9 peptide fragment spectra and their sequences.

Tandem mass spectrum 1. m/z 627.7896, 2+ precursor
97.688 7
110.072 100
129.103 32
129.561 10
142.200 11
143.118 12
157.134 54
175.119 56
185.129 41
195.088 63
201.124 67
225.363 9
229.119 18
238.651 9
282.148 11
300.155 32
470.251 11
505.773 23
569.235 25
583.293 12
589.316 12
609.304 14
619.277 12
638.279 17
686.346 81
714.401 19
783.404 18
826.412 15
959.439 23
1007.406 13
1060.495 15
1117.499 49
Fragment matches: 175.119 is y1 +R, 686.346 is y6, 959.439 is y9 +ASD, 1060.495 is y10 +T, 1117.499 is y11 +G, 195.088 is b2 +HG, 569.235 is b6, 619.277 is precursor-NH3 2+, 110.072 is imm H
Leading candidate: HGTASDPEDAVR (prob. 90%)
Error: +0.8 ppm

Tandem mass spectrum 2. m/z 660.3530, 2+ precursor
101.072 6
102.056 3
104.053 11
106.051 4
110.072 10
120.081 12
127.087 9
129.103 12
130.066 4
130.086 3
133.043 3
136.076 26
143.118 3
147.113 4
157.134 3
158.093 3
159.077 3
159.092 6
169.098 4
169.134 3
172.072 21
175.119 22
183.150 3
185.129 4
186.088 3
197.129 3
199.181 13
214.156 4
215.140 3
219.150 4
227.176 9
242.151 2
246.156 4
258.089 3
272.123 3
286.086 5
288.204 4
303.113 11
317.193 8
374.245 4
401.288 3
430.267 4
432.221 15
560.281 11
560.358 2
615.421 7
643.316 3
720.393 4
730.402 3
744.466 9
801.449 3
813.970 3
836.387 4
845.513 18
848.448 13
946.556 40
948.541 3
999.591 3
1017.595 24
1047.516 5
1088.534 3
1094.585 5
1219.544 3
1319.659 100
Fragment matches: 175.119 is y1 +R, 288.204 is y2 +I, 401.288 is y3 +L, 615.421 is y5 +TL, 744.466 is y6 +E, 845.513 is y7 +T, 946.556 is y8 +T, 1017.595 is y9 +A, 172.072 is b2 +GN, 303.113 is b3 +M, 158.093 is y1-NH3, 999.591 is y9-H2O, 286.086 is b3-NH3, 102.056 is imm E, 104.053 is imm M
Leading candidate: GNMATTETLLIR (prob. 99%)
Error: -0.0 ppm

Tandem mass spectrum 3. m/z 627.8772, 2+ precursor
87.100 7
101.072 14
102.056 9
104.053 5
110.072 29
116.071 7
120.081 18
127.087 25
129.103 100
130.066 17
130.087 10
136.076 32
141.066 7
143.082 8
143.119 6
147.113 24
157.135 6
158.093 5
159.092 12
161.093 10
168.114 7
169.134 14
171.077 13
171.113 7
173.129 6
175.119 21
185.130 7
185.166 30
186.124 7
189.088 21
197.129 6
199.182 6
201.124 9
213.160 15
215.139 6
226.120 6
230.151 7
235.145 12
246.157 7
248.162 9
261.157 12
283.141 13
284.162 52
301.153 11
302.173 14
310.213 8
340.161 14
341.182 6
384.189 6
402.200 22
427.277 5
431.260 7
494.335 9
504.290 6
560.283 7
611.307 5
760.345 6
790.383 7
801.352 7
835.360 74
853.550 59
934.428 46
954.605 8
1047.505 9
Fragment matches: 147.113 is y1 +K, 261.157 is y2 +N, 431.260 is y4 +AV, 853.550 is y8, 427.277 is y8 2+, 954.605 is y9 +T, 301.153 is b3 +DGK, 402.200 is b4 +T, 129.103 is y1-H2O, 130.087 is y1-NH3, 283.141 is b3-H2O, 384.189 is b4-H2O
Leading candidate: DGKTPVILAVNK (prob. 90%)
Error: +4.4 ppm

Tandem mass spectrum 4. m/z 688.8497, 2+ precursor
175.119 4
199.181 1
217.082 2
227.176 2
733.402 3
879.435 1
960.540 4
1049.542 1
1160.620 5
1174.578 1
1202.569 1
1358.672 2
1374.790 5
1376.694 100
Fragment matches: 175.119 is y1 +R, 733.402 is y6, 960.540 is y8 +AR, 1160.620 is y10 +AE, 217.082 is b2 +SE, 1376.694 is precursor
Leading candidate: SEAEARPSNFIR (prob. 90%)
Error: +0.3 ppm | Source protein: Glutamine--tRNA ligase (glnS, A0ABD0BRV9) | Organism: Enterobacter cloacae

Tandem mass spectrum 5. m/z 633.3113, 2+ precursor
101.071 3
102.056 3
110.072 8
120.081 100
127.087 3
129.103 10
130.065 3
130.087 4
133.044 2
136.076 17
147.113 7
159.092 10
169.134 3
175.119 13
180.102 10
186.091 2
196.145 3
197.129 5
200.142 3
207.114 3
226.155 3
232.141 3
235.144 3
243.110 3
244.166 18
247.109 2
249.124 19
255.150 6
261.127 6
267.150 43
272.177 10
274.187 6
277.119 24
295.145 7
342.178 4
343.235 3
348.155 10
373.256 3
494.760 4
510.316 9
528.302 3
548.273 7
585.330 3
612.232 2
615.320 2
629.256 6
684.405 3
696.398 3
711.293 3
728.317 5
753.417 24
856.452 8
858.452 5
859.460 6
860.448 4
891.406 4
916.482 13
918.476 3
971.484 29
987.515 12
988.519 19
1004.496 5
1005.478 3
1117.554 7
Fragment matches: 147.113 is y1 +K, 244.166 is y2 +P, 343.235 is y3 +V, 684.405 is y6 +VNQ, 856.452 is y8 +GD, 971.484 is y9 +D, 295.145 is b2 +FF, 129.103 is y1-H2O, 130.087 is y1-NH3, 226.155 is y2-H2O, 267.150 is a2, 342.178 is internal-VNQ, 101.071 is imm Q, 120.081 is imm F
Leading candidate: FFDGDVNQVPK (prob. 99%)
Error: -0.6 ppm | Source protein: Glucosamine-6-phosphate deaminase (nagB, A0A7H8UJ96) | Organism: Enterobacter cloacae

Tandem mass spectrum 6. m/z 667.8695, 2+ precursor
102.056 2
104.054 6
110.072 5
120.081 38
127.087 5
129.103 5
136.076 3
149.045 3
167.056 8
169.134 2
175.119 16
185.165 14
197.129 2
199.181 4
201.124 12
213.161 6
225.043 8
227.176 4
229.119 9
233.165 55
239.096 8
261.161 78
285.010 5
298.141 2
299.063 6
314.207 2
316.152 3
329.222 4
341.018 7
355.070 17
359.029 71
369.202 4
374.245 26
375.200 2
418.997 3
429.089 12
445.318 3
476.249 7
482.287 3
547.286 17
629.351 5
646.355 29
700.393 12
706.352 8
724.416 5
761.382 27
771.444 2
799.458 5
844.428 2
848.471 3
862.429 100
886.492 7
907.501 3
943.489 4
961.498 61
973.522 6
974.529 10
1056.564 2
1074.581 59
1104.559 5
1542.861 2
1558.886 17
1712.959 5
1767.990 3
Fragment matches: 175.119 is y1 +R, 375.200 is y3 +AE, 476.249 is y4 +T, 547.286 is y5 +A, 646.355 is y6 +V, 761.382 is y7 +D, 862.429 is y8 +T, 961.498 is y9 +V, 1074.581 is y10 +L, 261.161 is b2 +FL, 374.245 is b3 +L, 943.489 is y9-H2O, 1056.564 is y10-H2O, 233.165 is a2, 185.165 is internal-LV-CO, 199.181 is internal-LL-CO, 201.124 is internal-VT, 213.161 is internal-LV, 227.176 is internal-LL, 298.141 is internal-VTD-H2O, 314.207 is internal-LVT, 316.152 is internal-VTD, 102.056 is imm E, 120.081 is imm F
Leading candidate: FLLVTDVATAER (prob. 99%)
Error: +0.2 ppm | Source protein: tRNA-modifying protein YgfZ (ygfZ, A0A7H8UE68) | Organism: Enterobacter cloacae

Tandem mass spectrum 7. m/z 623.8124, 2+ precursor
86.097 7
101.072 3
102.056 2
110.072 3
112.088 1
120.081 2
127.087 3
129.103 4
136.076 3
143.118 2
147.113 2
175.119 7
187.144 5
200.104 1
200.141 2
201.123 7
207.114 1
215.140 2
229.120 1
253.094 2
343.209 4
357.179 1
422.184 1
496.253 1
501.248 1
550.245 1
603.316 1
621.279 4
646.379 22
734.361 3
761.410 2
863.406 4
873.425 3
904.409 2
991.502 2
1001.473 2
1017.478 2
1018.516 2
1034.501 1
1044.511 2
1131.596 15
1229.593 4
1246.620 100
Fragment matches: 175.119 is y1 +R, 343.209 is y3 +PA, 646.379 is y5 +FR, 761.410 is y6 +D, 1018.516 is y8 +QE, 1131.596 is y9 +I, 229.120 is b2 +DI, 357.179 is b3 +Q, 904.409 is b7, 1001.473 is b8 +P, 873.425 is y7-NH3, 501.248 is y8-NH3 2+, 201.123 is a2, 1246.620 is precursor, 86.097 is imm L/I, 101.072 is imm Q, 102.056 is imm E, 112.088 is imm R-NH3, 120.081 is imm F
Leading candidate: DIQEDFRPAR (prob. 99%)
Error: +0.0 ppm

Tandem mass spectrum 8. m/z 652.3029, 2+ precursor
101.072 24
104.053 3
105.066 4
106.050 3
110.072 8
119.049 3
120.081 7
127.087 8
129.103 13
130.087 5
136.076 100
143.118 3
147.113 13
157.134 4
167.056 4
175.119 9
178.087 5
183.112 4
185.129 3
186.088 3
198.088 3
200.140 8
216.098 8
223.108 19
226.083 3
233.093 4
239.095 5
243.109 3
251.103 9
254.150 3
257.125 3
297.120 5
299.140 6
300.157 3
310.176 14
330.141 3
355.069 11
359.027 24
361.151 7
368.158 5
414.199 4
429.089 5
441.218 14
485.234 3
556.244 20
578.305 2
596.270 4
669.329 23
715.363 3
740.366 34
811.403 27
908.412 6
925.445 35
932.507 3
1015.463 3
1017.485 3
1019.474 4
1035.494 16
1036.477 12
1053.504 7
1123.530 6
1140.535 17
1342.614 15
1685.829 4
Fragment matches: 147.113 is y1 +K, 310.176 is y2 +Y, 441.218 is y3 +M, 556.244 is y4 +D, 669.329 is y5 +L, 740.366 is y6 +A, 811.403 is y7 +A, 925.445 is y8 +N, 1053.504 is y9 +Q, 1140.535 is y10 +S, 251.103 is b2 +YS, 129.103 is y1-H2O, 130.087 is y1-NH3, 908.412 is y8-NH3, 1035.494 is y9-H2O, 1036.477 is y9-NH3, 233.093 is b2-H2O, 361.151 is b3-H2O, 223.108 is a2, 157.134 is internal-AL-CO, 185.129 is internal-AL, 186.088 is internal-NA, 198.088 is internal-SQ-H2O, 216.098 is internal-SQ, 243.109 is internal-QN, 257.125 is internal-NAA, 300.157 is internal-ALD, 330.141 is internal-SQN, 101.072 is imm Q, 104.053 is imm M, 136.076 is imm Y
Leading candidate: YSQNAALDMYK (prob. 99%)
Error: -0.1 ppm

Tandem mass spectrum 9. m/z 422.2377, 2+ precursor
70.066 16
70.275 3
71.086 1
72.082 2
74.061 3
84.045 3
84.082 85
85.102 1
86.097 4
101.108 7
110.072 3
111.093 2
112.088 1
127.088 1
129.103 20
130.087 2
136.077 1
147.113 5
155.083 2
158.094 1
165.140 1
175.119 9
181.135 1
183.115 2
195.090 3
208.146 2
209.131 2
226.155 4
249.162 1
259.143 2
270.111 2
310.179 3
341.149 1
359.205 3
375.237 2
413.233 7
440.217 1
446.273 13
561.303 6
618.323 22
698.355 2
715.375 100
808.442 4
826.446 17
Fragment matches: 175.119 is y1 +R, 375.237 is y3 +VT, 446.273 is y4 +A, 561.303 is y5 +D, 618.323 is y6 +G, 715.375 is y7 +P, 226.155 is b2 +KP, 158.094 is y1-NH3, 259.143 is y2-NH3, 698.355 is y7-NH3, 208.146 is b2-H2O, 209.131 is b2-NH3, 101.108 is a1, 413.233 is precursor-H2O 2+, 127.088 is internal-PG-CO, 155.083 is internal-PG, 270.111 is internal-PGD, 341.149 is internal-PGDA, 440.217 is internal-PGDAV, 70.066 is imm P, 72.082 is imm V, 74.061 is imm T, 84.082 is imm K-NH3, 112.088 is imm R-NH3
Leading candidate: KPGDAVTR (prob. 99%)
Error: -0.2 ppm

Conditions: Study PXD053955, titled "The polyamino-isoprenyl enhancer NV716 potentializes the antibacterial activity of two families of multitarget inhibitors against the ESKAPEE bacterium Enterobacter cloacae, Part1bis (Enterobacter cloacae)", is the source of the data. This one is from Enterobacter cloacae. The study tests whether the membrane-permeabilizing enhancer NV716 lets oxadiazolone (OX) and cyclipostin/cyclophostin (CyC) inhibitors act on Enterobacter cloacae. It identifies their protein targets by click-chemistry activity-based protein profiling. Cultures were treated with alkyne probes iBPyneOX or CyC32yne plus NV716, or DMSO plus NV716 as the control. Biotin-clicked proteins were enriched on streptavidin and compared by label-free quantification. enzyme=trypsin. Instrument of acquisition: Q Exactive Plus. The peak lists were processed by MaxQuant, which moves fragments of known charge to their 1+ m/z.